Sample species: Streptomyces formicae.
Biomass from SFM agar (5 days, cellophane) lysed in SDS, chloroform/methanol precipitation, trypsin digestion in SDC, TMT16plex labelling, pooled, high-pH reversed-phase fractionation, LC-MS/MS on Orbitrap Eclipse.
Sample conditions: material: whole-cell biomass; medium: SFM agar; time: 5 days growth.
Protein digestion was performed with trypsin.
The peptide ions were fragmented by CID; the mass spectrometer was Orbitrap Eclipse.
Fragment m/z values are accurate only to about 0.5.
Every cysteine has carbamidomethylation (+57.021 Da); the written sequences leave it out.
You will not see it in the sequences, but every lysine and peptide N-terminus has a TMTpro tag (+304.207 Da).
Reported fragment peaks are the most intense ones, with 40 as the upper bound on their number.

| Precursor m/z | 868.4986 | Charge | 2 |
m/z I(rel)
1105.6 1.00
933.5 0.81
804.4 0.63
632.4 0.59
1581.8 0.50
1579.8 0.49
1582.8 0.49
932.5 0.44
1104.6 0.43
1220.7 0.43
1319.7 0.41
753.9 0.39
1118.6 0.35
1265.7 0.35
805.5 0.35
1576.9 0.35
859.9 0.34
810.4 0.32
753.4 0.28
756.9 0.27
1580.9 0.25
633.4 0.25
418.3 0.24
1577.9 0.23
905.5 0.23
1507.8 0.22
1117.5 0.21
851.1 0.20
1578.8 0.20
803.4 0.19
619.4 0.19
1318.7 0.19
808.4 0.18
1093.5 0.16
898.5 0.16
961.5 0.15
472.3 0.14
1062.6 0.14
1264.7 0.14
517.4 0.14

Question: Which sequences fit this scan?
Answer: LVDGDTLVFPLSR (99%)

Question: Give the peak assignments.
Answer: 418.3 b1; 472.3 y4; 517.4 b2; 619.4 y5; 632.4 b3; 633.4 b3 isotope; 804.4 b5; 805.5 b5 isotope; 859.9 p-H2O 2+; 905.5 b6; 932.5 y8; 1104.6 y10; 1117.5 b8; 1264.7 b9; 1318.7 y12

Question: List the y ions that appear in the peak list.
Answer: y4, y5, y8, y10 and y12.

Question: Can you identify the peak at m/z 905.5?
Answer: m/z 905.5 represents b6, namely the first 6 residues (LVDGDT), charge 1+.

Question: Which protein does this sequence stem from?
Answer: Dihydrolipoamide acyltransferase component of branched-chain alpha-keto acid dehydrogenase complex (KY5_2871, A0A291Q852), residues 73 to 85.

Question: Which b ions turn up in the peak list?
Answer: b1, b2, b3, b5, b6, b8 and b9.